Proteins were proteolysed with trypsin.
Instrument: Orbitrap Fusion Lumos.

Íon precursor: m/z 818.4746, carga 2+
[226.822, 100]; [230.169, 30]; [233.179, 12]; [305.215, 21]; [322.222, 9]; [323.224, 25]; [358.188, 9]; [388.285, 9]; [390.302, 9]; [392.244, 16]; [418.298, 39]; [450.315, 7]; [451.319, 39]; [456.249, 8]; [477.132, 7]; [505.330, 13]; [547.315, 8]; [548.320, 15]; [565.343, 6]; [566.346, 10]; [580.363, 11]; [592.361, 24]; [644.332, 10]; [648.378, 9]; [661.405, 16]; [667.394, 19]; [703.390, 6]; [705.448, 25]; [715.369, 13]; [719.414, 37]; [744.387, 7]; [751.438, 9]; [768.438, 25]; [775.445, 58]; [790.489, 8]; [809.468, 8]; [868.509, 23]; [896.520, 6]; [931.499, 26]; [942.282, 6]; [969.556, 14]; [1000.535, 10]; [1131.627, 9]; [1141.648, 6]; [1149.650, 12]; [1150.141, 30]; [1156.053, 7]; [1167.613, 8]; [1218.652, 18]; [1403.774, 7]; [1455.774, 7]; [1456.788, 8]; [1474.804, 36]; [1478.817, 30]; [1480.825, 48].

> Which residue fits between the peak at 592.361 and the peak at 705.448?
The distance between the peaks is 113.087, which fits the residue mass of leucine or isoleucine (L/I), 113.084.

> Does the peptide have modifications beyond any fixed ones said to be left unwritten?
Yes, the peptide has a TMTpro tag on the N-terminus and a TMTpro tag on K9.

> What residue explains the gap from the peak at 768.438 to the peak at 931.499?
Spacing 163.061 -> tyrosine (Y), residue mass 163.063.

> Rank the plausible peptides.
(+304.21)-LSSLYTSEK(+304.21)
Confidence: probable
Lower-ranked matches: none found

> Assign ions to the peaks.
b1 418.30
y1 451.32
y5 931.50
b4 705.45
y4 768.44
b3 592.36
b5 868.51
cleaved tag 305.22
y3 667.39
y8 1218.65
b6 969.56
b2 505.33
y2 580.36
y7 1131.63
a1 390.30
b8-H2O 1167.61
precursor-H2O++ 809.47

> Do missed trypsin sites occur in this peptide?
None present.

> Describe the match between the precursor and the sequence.
Error -1.8 ppm vs. calculated m/z 818.4761.